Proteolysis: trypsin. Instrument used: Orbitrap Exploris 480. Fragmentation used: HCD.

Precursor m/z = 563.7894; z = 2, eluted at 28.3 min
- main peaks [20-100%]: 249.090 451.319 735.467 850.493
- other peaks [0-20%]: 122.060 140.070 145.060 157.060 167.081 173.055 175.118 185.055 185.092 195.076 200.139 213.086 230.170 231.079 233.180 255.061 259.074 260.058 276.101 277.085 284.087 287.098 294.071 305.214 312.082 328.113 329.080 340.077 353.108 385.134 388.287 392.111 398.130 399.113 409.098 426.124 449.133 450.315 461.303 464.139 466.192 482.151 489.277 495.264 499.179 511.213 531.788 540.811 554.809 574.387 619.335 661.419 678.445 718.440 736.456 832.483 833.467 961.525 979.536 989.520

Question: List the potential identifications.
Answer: M[Oxidation]EDGNIK[TMTpro]
Est. probability: 0.99

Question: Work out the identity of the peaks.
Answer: 451.319 (y1), 678.445 (y3), 735.467 (y4), 850.493 (y5), 979.536 (y6), 277.085 (b2), 392.111 (b3), 449.133 (b4), 661.419 (y3-NH3), 718.440 (y4-NH3), 832.483 (y5-H2O), 833.467 (y5-NH3), 961.525 (y6-H2O), 213.086 (b2-CH4SO), 259.074 (b2-H2O), 328.113 (b3-CH4SO), 385.134 (b4-CH4SO), 499.179 (b5-CH4SO), 249.090 (a2), 531.788 (precursor-CH4SO^2), 145.060 (int(DG-CO)), 173.055 (int(DG)), 287.098 (int(DGN)), 305.214 (whole tag)

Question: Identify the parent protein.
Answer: Integrin alpha-1 (ITGA1, P56199), residues 470 to 476.